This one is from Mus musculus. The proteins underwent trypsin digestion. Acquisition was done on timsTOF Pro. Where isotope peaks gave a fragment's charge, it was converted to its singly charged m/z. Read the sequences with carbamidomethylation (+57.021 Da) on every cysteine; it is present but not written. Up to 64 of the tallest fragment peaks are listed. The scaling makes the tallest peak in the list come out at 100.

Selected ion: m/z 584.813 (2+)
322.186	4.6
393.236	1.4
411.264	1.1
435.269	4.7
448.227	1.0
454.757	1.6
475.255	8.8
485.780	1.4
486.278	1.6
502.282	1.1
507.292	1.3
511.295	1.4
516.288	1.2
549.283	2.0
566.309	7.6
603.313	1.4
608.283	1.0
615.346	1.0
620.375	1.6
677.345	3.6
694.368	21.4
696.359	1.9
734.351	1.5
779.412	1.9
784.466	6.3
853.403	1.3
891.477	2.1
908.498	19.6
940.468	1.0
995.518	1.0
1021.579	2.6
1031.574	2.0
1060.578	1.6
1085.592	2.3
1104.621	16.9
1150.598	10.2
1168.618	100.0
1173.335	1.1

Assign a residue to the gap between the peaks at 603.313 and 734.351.
The peaks are 131.038 apart, matching methionine (M) with residue mass 131.040.

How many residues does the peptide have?
The peptide is 8 residues long.

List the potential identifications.
M(+15.99)LK(+86.04)QMLFR (confidence 90%)

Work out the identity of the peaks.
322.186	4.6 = y2
393.236	1.4 = ?
411.264	1.1 = ?
435.269	4.7 = y3
448.227	1.0 = ?
454.757	1.6 = y6++
475.255	8.8 = b3
485.780	1.4 = ?
486.278	1.6 = ?
502.282	1.1 = ?
507.292	1.3 = ?
511.295	1.4 = y7++
516.288	1.2 = ?
549.283	2.0 = y4-NH3
566.309	7.6 = y4
603.313	1.4 = b4
608.283	1.0 = ?
615.346	1.0 = ?
620.375	1.6 = ?
677.345	3.6 = y5-NH3
694.368	21.4 = y5
696.359	1.9 = ?
734.351	1.5 = b5
779.412	1.9 = ?
784.466	6.3 = ?
853.403	1.3 = ?
891.477	2.1 = y6-NH3
908.498	19.6 = y6
940.468	1.0 = ?
995.518	1.0 = ?
1021.579	2.6 = y7
1031.574	2.0 = ?
1060.578	1.6 = ?
1085.592	2.3 = ?
1104.621	16.9 = ?
1150.598	10.2 = ?
1168.618	100.0 = prec
1173.335	1.1 = ?

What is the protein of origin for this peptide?
Proteasome subunit beta type-7 (Psmb7, P70195), residues 125 to 132.